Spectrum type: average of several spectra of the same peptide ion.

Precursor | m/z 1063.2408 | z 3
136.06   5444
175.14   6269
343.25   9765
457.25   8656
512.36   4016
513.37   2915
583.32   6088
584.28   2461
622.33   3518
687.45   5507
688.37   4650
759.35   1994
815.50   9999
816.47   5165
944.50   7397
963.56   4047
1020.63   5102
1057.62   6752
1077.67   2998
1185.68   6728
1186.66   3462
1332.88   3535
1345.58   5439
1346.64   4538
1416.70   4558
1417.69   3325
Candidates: {"AGAGALAAPLAVGLLAGANVLAC[Carbamidomethyl]GALEGAVMNPAR": "90%"}
Formula: C138H235N41O41S2 | Order taken from the database: A1-A7, P9-V12, L14-L21, G24-A25, G28-A29, V30-M31, P33-A34
Peak identities: y1 175.14 | y3 343.25 | y4 457.25 | b7 512.36 | b8 583.32 | b8 isotope 584.28 | y6 687.45 | y8 815.50 | y8 isotope 816.47 | y9 944.50 | b12 963.56 | b13 1020.63 | y10 1057.62 | y12 1185.68 | y12 isotope 1186.66 | y13 1345.58 | y13 isotope 1346.64 | y14 1416.70 | y14 isotope 1417.69

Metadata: Species sampled: Zea mays. Spectra were acquired by HCD fragmentation. Fragment tolerance: 0.5 m/z.